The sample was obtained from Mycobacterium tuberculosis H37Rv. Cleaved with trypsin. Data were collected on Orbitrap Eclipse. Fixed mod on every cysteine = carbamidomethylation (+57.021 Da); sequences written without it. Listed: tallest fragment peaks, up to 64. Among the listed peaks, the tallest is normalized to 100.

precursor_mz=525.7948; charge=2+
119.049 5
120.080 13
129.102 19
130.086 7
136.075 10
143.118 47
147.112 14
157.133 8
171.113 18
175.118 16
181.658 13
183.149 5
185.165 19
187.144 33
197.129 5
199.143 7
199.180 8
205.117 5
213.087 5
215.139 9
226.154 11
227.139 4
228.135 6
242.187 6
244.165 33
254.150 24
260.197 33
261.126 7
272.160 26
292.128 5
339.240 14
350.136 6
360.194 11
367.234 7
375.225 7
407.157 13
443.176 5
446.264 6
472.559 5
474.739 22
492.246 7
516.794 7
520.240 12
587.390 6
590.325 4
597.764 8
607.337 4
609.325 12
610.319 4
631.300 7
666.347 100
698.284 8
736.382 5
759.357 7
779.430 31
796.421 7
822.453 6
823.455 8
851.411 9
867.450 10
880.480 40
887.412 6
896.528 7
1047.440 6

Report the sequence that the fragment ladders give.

The neutral mass is 1049.575 Da for the 2+ precursor at m/z 525.7948.

Beginning at water plus a proton (19.018), read the y ions from the C-terminus:
y1 147.112: +128.094 = K
y2 260.197: +113.085 = L/I
y3 375.225: +115.028 = D
y4 446.264: +71.039 = A
y5 609.325: +163.061 = Y
y6 666.347: +57.022 = G
y7 779.430: +113.083 = L/I
y8 880.480: +101.050 = T
Mass difference, last y ion to MH+: 170.10 = a gap, perhaps A + V, or G + L/I

b series, read from the N-terminus, starting from a proton (1.007):
b2 171.113: +170.106 = a gap, perhaps A + V, or G + L/I
b3 272.160: +101.047 = T

From these steps alone: <170.106>TLGYADLK. Any L could be I.

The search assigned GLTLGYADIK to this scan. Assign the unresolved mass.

Gap 170.106 -> GL (170.106)
The whole peptide comes to 1049.576 Da, against 1049.575 measured.

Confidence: 99%
Ion assignments:
| m/z | ion |
|---|---|
| 129.102 | y1-H2O |
| 130.086 | y1-NH3 |
| 136.075 | immonium Y |
| 143.118 | a2 |
| 147.112 | y1 |
| 171.113 | b2 |
| 187.144 | internal LT-CO |
| 197.129 | internal LT-H2O |
| 215.139 | internal LT |
| 242.187 | y2-H2O |
| 244.165 | a3 |
| 254.150 | b3-H2O |
| 260.197 | y2 |
| 272.160 | b3 |
| 292.128 | internal GYA |
| 350.136 | internal YAD |
| 367.234 | b4-H2O |
| 375.225 | y3 |
| 407.157 | internal GYAD |
| 446.264 | y4 |
| 516.794 | precursor-H2O²⁺ |
| 609.325 | y5 |
| 666.347 | y6 |
| 779.430 | y7 |
| 880.480 | y8 |